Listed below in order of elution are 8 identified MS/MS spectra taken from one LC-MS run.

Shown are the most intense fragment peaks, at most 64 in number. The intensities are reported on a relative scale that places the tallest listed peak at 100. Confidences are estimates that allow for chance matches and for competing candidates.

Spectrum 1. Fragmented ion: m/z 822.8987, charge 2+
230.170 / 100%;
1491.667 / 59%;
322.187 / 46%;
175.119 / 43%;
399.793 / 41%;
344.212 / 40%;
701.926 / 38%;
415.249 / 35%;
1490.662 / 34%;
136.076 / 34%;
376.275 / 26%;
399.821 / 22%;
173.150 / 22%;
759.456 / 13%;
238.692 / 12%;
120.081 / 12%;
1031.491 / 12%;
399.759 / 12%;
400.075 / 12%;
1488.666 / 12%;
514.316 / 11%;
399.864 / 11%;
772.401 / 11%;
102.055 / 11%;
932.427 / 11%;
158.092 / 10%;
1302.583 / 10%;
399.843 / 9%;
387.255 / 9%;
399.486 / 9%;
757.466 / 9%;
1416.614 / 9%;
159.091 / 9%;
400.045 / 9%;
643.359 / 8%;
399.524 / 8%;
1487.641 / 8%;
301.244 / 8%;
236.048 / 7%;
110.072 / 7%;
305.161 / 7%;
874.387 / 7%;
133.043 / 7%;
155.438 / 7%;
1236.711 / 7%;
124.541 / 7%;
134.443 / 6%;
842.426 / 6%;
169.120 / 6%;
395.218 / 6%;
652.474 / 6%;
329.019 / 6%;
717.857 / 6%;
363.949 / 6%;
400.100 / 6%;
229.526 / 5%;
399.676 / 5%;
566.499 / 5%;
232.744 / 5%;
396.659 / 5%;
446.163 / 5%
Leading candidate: [TMT6plex]-NAVEEC[Carbamidomethyl]VYEFR (99%)
Mass error: +0.7 ppm
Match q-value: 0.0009
Peak labels: 175.119: y(1), 322.187: y(2), 344.212: b(1), 415.249: b(2), 514.316: b(3), 643.359: b(4), 772.401: b(5), 932.427: b(6), 1031.491: b(7), 158.092: y(1)-NH3, 305.161: y(2)-NH3, 387.255: a(2), 102.055: E immonium, 120.081: F immonium, 133.043: C(cam) immonium, 136.076: Y immonium, 230.170: cleaved tag

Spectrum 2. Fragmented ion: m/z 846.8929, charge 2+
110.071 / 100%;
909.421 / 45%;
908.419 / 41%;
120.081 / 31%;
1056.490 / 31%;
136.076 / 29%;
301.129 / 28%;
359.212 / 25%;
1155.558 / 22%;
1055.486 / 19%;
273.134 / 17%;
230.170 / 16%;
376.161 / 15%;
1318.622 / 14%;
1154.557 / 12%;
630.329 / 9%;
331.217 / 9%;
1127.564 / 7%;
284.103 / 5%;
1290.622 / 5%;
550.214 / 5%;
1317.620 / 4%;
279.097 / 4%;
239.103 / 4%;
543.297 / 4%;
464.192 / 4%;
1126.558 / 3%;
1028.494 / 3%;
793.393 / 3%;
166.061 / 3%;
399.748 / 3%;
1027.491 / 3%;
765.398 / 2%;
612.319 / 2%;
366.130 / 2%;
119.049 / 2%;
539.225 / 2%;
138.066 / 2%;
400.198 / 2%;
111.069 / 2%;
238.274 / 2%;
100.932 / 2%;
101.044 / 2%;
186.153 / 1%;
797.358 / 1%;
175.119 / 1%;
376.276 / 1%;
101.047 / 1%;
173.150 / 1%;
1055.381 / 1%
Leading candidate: [TMT6plex]-EPSSYDFVYHYG (99%)
Mass error: +2.5 ppm
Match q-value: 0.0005
Peak labels: 239.103: y(2), 376.161: y(3), 539.225: y(4), 359.212: b(1), 543.297: b(3), 630.329: b(4), 793.393: b(5), 908.419: b(6), 1055.486: b(7), 1154.557: b(8), 1317.620: b(9), 612.319: b(4)-H2O, 331.217: a(1), 765.398: a(5), 1027.491: a(7), 1126.558: a(8), 273.134: internal YH-CO, 279.097: internal YD, 301.129: internal YH, 366.130: internal SYD, 400.198: internal VYH, 464.192: internal YHY, 550.214: internal PSSYD, 110.071: H immonium, 120.081: F immonium, 136.076: Y immonium, 230.170: cleaved tag, 909.421: b(6) iso1, 1028.494: a(7) iso1

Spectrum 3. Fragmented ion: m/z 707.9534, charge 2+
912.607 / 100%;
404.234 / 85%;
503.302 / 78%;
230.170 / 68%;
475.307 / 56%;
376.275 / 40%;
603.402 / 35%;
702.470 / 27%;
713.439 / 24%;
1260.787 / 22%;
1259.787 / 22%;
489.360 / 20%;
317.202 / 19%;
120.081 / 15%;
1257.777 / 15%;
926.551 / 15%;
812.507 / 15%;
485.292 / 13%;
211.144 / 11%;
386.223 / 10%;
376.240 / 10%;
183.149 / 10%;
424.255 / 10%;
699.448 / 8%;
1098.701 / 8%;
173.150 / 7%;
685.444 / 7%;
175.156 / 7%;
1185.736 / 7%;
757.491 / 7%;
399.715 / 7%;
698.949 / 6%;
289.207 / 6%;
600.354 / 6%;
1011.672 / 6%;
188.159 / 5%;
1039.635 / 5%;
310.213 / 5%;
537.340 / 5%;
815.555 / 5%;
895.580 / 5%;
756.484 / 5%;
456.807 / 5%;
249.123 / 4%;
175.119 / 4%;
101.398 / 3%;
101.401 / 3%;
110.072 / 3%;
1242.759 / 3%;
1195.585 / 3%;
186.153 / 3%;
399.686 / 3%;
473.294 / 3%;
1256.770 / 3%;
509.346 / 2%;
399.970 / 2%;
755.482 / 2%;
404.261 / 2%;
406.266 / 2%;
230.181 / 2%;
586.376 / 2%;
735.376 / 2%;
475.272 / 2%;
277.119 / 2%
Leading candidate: [TMT6plex]-SSVPIVNLK[TMT6plex] (99%)
Mass error: -2.7 ppm
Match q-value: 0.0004
Peak labels: 376.275: y(1), 489.360: y(2), 603.402: y(3), 702.470: y(4), 815.555: y(5), 912.607: y(6), 456.807: y(6)++, 1011.672: y(7), 1098.701: y(8), 317.202: b(1), 404.234: b(2), 503.302: b(3), 600.354: b(4), 713.439: b(5), 812.507: b(6), 926.551: b(7), 1039.635: b(8), 586.376: y(3)-NH3, 685.444: y(4)-NH3, 895.580: y(6)-NH3, 386.223: b(2)-H2O, 485.292: b(3)-H2O, 289.207: a(1), 376.240: a(2), 475.307: a(3), 698.949: prec-H2O++, 699.448: prec-NH3++, 183.149: internal PI-CO, 211.144: internal PI, 310.213: internal VPI, 424.255: internal PIVN, 537.340: internal PIVNL, 230.170: cleaved tag

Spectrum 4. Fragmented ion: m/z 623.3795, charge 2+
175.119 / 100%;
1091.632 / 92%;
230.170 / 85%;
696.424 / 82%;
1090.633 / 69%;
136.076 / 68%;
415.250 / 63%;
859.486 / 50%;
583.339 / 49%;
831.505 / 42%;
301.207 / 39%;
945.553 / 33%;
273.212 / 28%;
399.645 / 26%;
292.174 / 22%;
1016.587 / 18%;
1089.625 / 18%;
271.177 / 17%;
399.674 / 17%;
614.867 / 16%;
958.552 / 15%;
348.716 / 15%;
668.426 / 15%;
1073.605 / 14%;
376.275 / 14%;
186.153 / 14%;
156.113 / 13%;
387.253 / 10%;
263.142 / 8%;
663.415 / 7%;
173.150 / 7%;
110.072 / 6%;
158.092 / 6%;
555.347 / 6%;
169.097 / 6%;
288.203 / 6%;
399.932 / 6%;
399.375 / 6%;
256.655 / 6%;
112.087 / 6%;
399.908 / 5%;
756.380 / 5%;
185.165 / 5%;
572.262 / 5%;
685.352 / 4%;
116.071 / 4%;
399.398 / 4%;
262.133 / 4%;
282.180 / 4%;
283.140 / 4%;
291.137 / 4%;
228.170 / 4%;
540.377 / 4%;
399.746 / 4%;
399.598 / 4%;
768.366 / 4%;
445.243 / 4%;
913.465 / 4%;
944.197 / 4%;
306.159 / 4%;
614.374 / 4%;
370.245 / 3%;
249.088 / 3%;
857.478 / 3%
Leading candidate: [TMT6plex]-ANPALYVLR (99%)
Mass error: +0.0 ppm
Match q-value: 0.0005
Peak labels: 175.119: y(1), 288.203: y(2), 663.415: y(5), 831.505: y(7), 945.553: y(8), 301.207: b(1), 415.250: b(2), 583.339: b(4), 696.424: b(5), 859.486: b(6), 958.552: b(7), 158.092: y(1)-NH3, 271.177: y(2)-NH3, 370.245: y(3)-NH3, 273.212: a(1), 387.253: a(2), 555.347: a(4), 668.426: a(5), 614.374: prec-H2O++, 614.867: prec-NH3++, 169.097: internal PA, 282.180: internal PAL, 283.140: internal NPA, 445.243: internal PALY, 112.087: R-NH3 immonium, 136.076: Y immonium, 230.170: cleaved tag

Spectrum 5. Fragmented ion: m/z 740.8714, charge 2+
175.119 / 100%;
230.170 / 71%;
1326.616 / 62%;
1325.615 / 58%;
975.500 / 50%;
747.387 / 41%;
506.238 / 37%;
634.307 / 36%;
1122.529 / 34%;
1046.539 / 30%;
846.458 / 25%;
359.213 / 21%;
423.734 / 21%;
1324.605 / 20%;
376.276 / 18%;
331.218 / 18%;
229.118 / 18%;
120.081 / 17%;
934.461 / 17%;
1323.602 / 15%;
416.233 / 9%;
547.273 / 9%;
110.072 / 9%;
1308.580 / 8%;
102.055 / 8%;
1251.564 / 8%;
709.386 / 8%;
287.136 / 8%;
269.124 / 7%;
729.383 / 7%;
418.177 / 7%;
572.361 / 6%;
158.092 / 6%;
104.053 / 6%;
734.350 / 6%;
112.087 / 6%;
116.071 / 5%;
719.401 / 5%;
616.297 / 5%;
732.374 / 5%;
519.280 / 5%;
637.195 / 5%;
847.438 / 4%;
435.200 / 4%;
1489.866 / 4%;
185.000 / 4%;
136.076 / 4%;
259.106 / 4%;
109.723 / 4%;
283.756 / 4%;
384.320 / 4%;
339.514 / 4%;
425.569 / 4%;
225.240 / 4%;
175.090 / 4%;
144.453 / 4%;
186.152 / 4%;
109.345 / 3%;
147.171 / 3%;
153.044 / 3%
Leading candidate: [TMT6plex]-EGMSIVEAMER (99%)
Mass error: +1.2 ppm
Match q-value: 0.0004
Peak labels: 175.119: y(1), 435.200: y(3), 506.238: y(4), 734.350: y(6), 847.438: y(7), 934.461: y(8), 1122.529: y(10), 359.213: b(1), 416.233: b(2), 547.273: b(3), 634.307: b(4), 747.387: b(5), 846.458: b(6), 975.500: b(7), 1046.539: b(8), 158.092: y(1)-NH3, 287.136: y(2)-NH3, 418.177: y(3)-NH3, 616.297: b(4)-H2O, 729.383: b(5)-H2O, 331.218: a(1), 519.280: a(3), 229.118: internal VE, 102.055: E immonium, 104.053: M immonium, 112.087: R-NH3 immonium, 230.170: cleaved tag

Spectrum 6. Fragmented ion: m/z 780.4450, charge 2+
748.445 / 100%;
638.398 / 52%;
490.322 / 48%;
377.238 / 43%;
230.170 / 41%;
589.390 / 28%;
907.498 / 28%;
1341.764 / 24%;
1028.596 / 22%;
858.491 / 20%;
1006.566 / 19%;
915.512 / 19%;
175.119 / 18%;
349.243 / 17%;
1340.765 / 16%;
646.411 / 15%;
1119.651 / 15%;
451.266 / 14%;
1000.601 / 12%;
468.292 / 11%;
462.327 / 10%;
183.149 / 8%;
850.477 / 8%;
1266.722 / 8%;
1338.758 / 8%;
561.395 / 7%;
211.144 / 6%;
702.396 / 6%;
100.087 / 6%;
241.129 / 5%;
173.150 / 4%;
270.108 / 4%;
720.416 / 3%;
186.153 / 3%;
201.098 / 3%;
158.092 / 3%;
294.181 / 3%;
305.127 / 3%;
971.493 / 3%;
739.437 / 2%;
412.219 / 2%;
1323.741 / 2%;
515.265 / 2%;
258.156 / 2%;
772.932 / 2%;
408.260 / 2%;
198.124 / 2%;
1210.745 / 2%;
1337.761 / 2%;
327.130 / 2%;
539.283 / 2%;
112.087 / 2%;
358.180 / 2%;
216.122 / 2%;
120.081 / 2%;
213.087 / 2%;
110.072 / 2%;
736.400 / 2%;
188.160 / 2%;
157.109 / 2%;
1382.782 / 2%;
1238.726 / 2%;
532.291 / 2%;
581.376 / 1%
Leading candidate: [TMT6plex]-FLVGPDGIPIM[Oxidation]R (99%)
Mass error: +0.7 ppm
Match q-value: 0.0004
Peak labels: 175.119: y(1), 532.291: y(4), 702.396: y(6), 971.493: y(9), 377.238: b(1), 490.322: b(2), 589.390: b(3), 646.411: b(4), 858.491: b(6), 915.512: b(7), 1028.596: b(8), 1238.726: b(10), 157.109: y(1)-H2O, 158.092: y(1)-NH3, 258.156: y(2)-CH4SO, 305.127: y(2)-NH3, 468.292: y(4)-CH4SO, 515.265: y(4)-NH3, 581.376: y(5)-CH4SO, 638.398: y(6)-CH4SO, 850.477: y(8)-CH4SO, 907.498: y(9)-CH4SO, 1006.566: y(10)-CH4SO, 1119.651: y(11)-CH4SO, 349.243: a(1), 462.327: a(2), 561.395: a(3), 1000.601: a(8), 1210.745: a(10), 748.445: prec-CH4SO++, 270.108: internal GPD, 327.130: internal GPDG, 358.180: internal PIM[Oxidation], 112.087: R-NH3 immonium, 120.081: F immonium, 230.170: cleaved tag

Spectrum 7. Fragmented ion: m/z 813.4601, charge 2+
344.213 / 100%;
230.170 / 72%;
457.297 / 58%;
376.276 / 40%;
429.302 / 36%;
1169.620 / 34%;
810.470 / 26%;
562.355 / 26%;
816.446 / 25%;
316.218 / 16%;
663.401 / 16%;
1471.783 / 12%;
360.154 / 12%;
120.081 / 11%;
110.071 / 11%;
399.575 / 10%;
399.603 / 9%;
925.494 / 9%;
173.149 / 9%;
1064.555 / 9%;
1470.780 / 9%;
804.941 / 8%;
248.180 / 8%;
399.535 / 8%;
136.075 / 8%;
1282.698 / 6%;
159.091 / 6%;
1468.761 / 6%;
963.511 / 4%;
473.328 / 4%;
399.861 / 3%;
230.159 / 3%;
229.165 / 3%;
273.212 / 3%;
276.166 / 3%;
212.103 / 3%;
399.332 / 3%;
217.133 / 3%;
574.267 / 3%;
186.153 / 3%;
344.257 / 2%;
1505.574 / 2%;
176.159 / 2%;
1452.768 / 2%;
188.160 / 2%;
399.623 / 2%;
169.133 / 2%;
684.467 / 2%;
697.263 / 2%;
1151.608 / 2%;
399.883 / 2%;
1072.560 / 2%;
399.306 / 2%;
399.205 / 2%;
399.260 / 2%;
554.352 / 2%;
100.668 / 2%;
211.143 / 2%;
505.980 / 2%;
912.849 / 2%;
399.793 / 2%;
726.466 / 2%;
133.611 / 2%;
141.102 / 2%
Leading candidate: [TMT6plex]-NLPFDFTWK[TMT6plex] (99%)
Mass error: +2.3 ppm
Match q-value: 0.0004
Peak labels: 376.276: y(1), 562.355: y(2), 663.401: y(3), 810.470: y(4), 925.494: y(5), 1072.560: y(6), 1169.620: y(7), 1282.698: y(8), 344.213: b(1), 457.297: b(2), 554.352: b(3), 816.446: b(5), 963.511: b(6), 1064.555: b(7), 1151.608: y(7)-H2O, 316.218: a(1), 429.302: a(2), 804.941: prec-NH3++, 211.143: internal LP, 360.154: internal PFD, 120.081: F immonium, 159.091: W immonium, 230.170: cleaved tag

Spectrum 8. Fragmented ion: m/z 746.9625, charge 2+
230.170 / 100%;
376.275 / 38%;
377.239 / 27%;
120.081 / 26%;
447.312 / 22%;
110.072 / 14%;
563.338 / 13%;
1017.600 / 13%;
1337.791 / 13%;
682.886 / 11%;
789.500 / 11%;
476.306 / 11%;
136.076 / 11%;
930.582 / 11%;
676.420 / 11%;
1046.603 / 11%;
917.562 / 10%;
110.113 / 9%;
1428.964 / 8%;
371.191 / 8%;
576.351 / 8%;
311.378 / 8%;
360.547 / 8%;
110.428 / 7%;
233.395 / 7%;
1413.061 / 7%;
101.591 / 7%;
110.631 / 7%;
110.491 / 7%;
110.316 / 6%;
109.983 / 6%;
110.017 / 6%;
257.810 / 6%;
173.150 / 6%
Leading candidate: [TMT6plex]-FVSLLQEAK[TMT6plex] (99%)
Mass error: +2.5 ppm
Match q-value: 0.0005
Peak labels: 376.275: y(1), 447.312: y(2), 576.351: y(3), 930.582: y(6), 1017.600: y(7), 377.239: b(1), 476.306: b(2), 563.338: b(3), 676.420: b(4), 789.500: b(5), 917.562: b(6), 1046.603: b(7), 371.191: internal LQE, 120.081: F immonium, 230.170: cleaved tag

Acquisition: The material is from Rattus norvegicus. Proteins were digested with trypsin. The fragmentation method was HCD, and the measurements were made on Q Exactive.